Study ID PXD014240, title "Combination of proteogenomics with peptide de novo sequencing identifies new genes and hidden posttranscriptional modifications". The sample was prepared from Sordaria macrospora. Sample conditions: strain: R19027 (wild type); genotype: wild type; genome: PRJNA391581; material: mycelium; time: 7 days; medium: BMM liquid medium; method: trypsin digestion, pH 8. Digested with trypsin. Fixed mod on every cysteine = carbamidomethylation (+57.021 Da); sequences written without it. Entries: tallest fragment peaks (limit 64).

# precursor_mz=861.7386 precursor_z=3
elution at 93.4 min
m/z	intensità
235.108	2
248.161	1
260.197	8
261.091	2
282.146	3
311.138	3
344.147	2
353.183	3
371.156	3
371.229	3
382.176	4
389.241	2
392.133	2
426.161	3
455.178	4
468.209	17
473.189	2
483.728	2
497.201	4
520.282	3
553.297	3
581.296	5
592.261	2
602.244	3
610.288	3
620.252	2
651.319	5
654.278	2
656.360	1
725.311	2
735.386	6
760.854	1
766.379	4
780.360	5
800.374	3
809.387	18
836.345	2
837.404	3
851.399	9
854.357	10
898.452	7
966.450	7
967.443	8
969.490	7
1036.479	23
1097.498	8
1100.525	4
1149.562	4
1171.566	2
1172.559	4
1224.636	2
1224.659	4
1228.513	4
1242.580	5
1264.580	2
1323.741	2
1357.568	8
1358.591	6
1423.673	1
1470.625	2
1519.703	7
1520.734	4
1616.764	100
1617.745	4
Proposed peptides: {"EDLDFYAIPPSADIGQAEMMEIK": 0.99}
Modified residues: none
Formula: C114H175N25O39S2
Theoretical neutral mass: 2582.1920 Da
Precursor error: +0.7 ppm
Share of listed intensity explained: 66%
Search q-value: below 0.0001
Stretches of unproven order: E1-D4, Y6-A7, P10-A12, G15-Q16, I22-K23
Peak assignments: 260.197 (y2) | 389.241 (y3) | 520.282 (y4) | 651.319 (y5) | 780.360 (y6) | 851.399 (y7) | 1036.479 (y9) | 1149.562 (y10) | 1264.580 (y11) | 1519.703 (y14) | 1616.764 (y15) | 473.189 (b4) | 620.252 (b5) | 854.357 (b7) | 967.443 (b8) | 371.229 (y3-H2O) | 382.176 (y6-NH3++) | 800.374 (y15-NH3++) | 455.178 (b4-H2O) | 602.244 (b5-H2O) | 836.345 (b7-H2O) | 592.261 (a5) | 235.108 (internal YA) | 261.091 (internal EM) | 282.146 (internal PPS) | 311.138 (internal FY) | 344.147 (internal DLD) | 353.183 (internal PPSA) | 371.156 (internal PSAD) | 392.133 (internal EMM) | 468.209 (internal PPSAD) | 497.201 (internal DFYA) | 581.296 (internal PPSADI)